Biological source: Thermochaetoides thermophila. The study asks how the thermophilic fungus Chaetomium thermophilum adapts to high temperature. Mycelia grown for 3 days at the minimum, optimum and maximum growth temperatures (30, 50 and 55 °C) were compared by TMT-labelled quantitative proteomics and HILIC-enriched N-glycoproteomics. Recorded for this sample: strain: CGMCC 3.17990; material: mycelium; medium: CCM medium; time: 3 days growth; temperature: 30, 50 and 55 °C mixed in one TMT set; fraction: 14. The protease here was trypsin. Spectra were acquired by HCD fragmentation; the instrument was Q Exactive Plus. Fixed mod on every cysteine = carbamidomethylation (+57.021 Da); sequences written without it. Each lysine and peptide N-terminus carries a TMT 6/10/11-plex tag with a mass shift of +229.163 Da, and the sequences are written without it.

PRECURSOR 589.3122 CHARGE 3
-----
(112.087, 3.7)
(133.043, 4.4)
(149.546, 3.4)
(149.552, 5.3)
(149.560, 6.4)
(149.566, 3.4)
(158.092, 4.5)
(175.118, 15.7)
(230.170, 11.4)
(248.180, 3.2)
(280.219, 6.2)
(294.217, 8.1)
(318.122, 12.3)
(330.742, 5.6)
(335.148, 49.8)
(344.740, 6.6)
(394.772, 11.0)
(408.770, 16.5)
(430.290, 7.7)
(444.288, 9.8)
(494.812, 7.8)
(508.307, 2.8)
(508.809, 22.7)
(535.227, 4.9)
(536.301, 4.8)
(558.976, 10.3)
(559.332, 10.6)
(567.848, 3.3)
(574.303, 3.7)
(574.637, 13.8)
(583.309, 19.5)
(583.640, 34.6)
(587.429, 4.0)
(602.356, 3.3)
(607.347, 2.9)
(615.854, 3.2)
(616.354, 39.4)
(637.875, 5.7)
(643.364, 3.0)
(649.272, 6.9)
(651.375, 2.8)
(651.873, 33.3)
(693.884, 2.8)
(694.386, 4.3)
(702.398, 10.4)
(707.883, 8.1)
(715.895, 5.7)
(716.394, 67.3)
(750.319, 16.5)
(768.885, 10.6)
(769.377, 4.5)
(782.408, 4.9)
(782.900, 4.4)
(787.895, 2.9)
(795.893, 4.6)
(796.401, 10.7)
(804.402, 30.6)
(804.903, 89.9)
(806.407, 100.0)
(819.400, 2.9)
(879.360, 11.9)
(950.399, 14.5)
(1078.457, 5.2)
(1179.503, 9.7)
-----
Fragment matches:
ion	m/z
y1	175.118
y2	335.148
y4	535.227
y5	649.272
y6	750.319
y7	879.360
y8	950.399
y9	1078.457
y10	1179.503
b1	587.429
b1++	294.217
b2++	344.740
b3++	408.770
b4++	444.288
b5++	508.809
b6++	559.332
b7++	616.354
b8++	651.873
b9++	716.394
b10++	796.401
y1-NH3	158.092
y2-NH3	318.122
b7-H2O++	607.347
b8-NH3++	643.364
b9-NH3++	707.883
b10-NH3++	787.895
prec-H2O+++	583.309
prec-NH3+++	583.640
immonium R-NH3	112.087
immonium C(cam)	133.043
tag ion	230.170
Rank 1: KTQAETNAECR [confident]
Molecular formula: C66[13C]8H126N20[15N]2O25S | Calculated monoisotopic mass: 1764.9194 Da | Mass error: -2.6 ppm | Neutral mass: 1764.915 Da